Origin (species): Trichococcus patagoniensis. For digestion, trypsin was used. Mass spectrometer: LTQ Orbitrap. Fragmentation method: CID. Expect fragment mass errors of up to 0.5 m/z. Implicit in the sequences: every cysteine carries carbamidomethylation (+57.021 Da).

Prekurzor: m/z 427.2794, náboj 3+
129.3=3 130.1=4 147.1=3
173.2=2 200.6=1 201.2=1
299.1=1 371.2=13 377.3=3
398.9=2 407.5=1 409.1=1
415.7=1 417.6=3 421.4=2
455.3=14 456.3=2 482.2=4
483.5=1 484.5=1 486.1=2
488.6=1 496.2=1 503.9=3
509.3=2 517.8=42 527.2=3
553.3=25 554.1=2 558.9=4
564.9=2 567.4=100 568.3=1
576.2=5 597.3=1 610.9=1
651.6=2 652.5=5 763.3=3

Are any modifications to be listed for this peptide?
No, none to report.

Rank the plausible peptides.
RVDLIRPLAVK
Conf.: 0.99
Not ruled out: none found

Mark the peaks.
130.1 -> y1-NH3, 147.1 -> y1, 371.2 -> b3, 377.3 -> b6²⁺, 421.4 -> p-H2O³⁺, 455.3 -> y8²⁺, 482.2 -> b8²⁺, 503.9 -> y9-H2O²⁺, 517.8 -> b9²⁺, 527.2 -> y5, 553.3 -> y10-H2O²⁺, 567.4 -> b10²⁺

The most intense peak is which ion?
Peak at m/z 567.4, assigned b10²⁺: the first 10 residues (RVDLIRPLAV), charge 2+.

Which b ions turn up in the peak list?
b3, b6, b8, b9 and b10.

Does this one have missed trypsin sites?
The missed-cleavage count is 1, with no cut after R1.